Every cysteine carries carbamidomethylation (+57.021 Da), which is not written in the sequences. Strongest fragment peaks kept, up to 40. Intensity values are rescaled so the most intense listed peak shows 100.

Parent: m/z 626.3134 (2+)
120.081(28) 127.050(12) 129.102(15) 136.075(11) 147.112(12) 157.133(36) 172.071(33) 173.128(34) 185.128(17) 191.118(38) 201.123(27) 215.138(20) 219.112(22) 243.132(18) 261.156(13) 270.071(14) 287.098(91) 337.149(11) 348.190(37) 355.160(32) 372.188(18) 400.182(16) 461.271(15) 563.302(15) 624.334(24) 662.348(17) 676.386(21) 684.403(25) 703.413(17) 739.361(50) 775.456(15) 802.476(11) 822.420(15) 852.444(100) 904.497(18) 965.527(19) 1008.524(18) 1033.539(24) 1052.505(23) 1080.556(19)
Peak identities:
147.11 → y1 +K
261.16 → y2 +N
348.19 → y3 +S
461.27 → y4 +I
624.33 → y5 +Y
739.36 → y6 +D
852.44 → y7 +L
965.53 → y8 +I
1080.56 → y9 +D
172.07 → b2 +GN
287.10 → b3 +D
400.18 → b4 +I
129.10 → y1-H2O
270.07 → b3-NH3
372.19 → a4
173.13 → int IS-CO
201.12 → int IS
136.08 → imm(Y)
Suggested sequence: GNDILDYISNK
Confidence in the match: firm, 99%
Mods: none | Precursor error: -1.6 ppm | Bonds covered: 9 of 10 | Order not shown by the fragments: G1-N2
Apparently also in the isolation window: AFEEVISSLEK/2 at m/z 626.33, with b2 219.11, y5 563.30, y6 676.39, y7 775.46, y8 904.50, y9 1033.54

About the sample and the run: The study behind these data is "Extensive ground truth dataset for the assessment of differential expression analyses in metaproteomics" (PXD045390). The proteins were cleaved with trypsin. Measured on Orbitrap Exploris 480 (HCD).